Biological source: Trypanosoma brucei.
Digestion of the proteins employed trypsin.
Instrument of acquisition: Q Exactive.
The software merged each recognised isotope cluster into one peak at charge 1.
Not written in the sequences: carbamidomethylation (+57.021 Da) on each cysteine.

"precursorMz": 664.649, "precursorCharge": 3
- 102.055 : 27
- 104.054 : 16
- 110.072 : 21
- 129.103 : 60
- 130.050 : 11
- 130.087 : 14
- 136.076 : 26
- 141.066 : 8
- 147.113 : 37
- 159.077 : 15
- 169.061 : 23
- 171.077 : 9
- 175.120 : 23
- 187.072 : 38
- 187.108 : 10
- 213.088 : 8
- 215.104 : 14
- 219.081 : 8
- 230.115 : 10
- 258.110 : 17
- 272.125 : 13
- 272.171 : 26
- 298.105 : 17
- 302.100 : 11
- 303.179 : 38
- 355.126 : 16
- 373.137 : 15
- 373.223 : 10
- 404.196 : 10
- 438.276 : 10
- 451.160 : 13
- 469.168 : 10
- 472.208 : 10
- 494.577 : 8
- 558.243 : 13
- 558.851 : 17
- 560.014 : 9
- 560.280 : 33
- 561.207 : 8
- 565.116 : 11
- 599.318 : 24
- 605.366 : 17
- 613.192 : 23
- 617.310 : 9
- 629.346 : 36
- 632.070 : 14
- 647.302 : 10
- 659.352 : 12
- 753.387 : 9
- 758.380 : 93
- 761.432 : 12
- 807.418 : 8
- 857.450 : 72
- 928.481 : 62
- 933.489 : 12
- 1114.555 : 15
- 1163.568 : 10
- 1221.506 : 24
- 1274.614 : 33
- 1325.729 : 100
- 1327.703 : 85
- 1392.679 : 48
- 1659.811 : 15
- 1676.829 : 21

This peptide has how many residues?
18 residues long.

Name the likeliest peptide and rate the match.
EGEGNLTQETGDHSVYKK
Estimated confidence: near certain, 99%

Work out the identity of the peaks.
| m/z | ion |
|---|---|
| 102.055 | a1 |
| 110.072 | Imm-H |
| 129.103 | y1-H2O |
| 130.087 | y1-NH3 |
| 136.076 | Imm-Y |
| 147.113 | y1 |
| 159.077 | a2 |
| 169.061 | b2-H2O |
| 187.072 | b2 |
| 298.105 | b3-H2O |
| 355.126 | b4-H2O |
| 373.137 | b4 |
| 438.276 | y3 |
| 469.168 | b5-H2O |
| 753.387 | y13(2+) |
| 761.432 | y6 |
| 933.489 | y8 |
| 1163.568 | y10 |
| 1274.614 | y11-NH3 |
| 1392.679 | y12 |
| 1659.811 | y15-NH3 |
| 1676.829 | y15 |

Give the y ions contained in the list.
y1, y3, y6, y8, y10, y12, y13 and y15.

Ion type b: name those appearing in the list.
b2 and b4.

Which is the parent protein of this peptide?
Uncharacterized protein (Tb11.02.0350, Q386N5), residues 113 to 130.